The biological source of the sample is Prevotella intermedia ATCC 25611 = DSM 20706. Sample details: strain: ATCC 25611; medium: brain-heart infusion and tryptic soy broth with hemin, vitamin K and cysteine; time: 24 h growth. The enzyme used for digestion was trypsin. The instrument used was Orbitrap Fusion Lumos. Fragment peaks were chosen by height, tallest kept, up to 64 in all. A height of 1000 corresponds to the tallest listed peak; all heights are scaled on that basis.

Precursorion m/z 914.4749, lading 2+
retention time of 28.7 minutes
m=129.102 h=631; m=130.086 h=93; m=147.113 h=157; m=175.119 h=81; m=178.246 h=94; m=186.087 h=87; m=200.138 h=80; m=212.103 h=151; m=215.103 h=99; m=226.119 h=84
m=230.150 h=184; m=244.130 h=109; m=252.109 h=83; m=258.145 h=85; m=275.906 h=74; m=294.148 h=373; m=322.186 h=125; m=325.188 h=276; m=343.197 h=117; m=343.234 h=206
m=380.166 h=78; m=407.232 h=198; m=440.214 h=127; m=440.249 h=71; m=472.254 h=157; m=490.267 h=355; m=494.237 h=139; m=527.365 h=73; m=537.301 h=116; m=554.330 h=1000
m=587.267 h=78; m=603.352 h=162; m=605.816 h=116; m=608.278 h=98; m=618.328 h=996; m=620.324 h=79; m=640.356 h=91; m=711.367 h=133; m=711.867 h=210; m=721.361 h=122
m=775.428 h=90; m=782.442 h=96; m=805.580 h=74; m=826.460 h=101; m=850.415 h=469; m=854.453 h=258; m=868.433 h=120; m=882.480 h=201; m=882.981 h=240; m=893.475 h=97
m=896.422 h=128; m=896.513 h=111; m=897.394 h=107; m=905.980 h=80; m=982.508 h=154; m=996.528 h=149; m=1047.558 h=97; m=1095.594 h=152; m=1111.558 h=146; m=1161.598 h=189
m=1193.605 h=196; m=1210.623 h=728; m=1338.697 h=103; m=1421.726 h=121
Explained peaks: [(147.113, "y1 +K"), (294.148, "y2 +M[+15.9949]"), (407.232, "y3 +L"), (618.328, "y5 +PN"), (1111.558, "y9"), (1338.697, "y11 +IN"), (215.103, "b2 +VD"), (343.197, "b3 +K"), (490.267, "b4 +F"), (603.352, "b5 +I"), (854.453, "b7 +NH"), (982.508, "b8 +Q"), (1095.594, "b9 +L"), (1210.623, "b10 +D"), (605.816, "b10²⁺"), (1421.726, "b12 +PN"), (711.367, "b12²⁺"), (129.102, "y1-H2O"), (130.086, "y1-NH3"), (230.150, "y2-CH4SO"), (343.234, "y3-CH4SO"), (554.330, "y5-CH4SO"), (782.442, "y7-CH4SO"), (1047.558, "y9-CH4SO"), (1161.598, "y10-CH4SO"), (325.188, "b3-H2O"), (472.254, "b4-H2O"), (1193.605, "b10-NH3"), (826.460, "a7"), (882.480, "prec-CH4SO²⁺"), (212.103, "internal-PN"), (244.130, "internal-DK"), (252.109, "internal-NH"), (380.166, "internal-NHQ"), (440.214, "internal-LDPN"), (494.237, "internal-HQLD"), (711.867, "b12²⁺ 13C"), (882.981, "prec-CH4SO²⁺ 13C")]
Best candidate: VDKFINHQLDPNLM[+15.9949]K
Posterior probability: 99%
Molecular formula: C81H130N22O24S | Precursor mass error: +0.2 ppm | Explained intensity: 76% | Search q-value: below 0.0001 | From protein: Xanthine phosphoribosyltransferase (xpt, A0A246EUL4) | Residues: 22-36 | Species: Prevotella intermedia